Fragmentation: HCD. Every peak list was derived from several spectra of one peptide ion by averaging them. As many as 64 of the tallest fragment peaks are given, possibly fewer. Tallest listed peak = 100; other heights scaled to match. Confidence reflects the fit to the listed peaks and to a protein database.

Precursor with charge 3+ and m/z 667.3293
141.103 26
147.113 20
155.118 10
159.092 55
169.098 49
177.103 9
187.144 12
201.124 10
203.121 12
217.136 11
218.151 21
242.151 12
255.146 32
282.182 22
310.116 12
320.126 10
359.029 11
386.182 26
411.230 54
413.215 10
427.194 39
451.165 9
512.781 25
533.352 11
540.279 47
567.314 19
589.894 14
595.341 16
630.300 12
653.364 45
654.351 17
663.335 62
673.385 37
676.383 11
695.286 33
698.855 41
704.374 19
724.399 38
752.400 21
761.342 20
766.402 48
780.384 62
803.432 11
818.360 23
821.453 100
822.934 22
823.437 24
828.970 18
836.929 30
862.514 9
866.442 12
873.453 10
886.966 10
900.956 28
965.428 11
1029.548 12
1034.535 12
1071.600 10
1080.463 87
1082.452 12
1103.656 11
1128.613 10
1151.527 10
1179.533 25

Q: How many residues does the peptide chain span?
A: It contains 18 residues.

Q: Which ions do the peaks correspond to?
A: 255.15 (y2) | 282.18 (internal PAI) | 310.12 (internal GDH) | 320.13 (internal GFD) | 386.18 (b3) | 411.23 (y8^2) | 427.19 (y4) | 451.17 (internal MGFD) | 540.28 (y5) | 567.31 (internal PAILGD) | 630.30 (b5) | 653.36 (y6) | 695.29 (internal PFMGFD) | 724.40 (y7) | 761.34 (b6) | 818.36 (b7) | 821.45 (y8) | 965.43 (b8) | 1080.46 (b9) | 1151.53 (a10) | 1179.53 (b10)

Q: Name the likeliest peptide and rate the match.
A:
* FTHPFMGFDVPAILGDHV - 99%

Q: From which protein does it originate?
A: Isoleucine--tRNA ligase (ileS, P00956), residues 306 to 323.

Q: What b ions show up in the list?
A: b3, b5, b6, b7, b8, b9 and b10.

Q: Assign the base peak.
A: m/z 821.453: y8, the last 8 residues (PAILGDHV), charge 1+.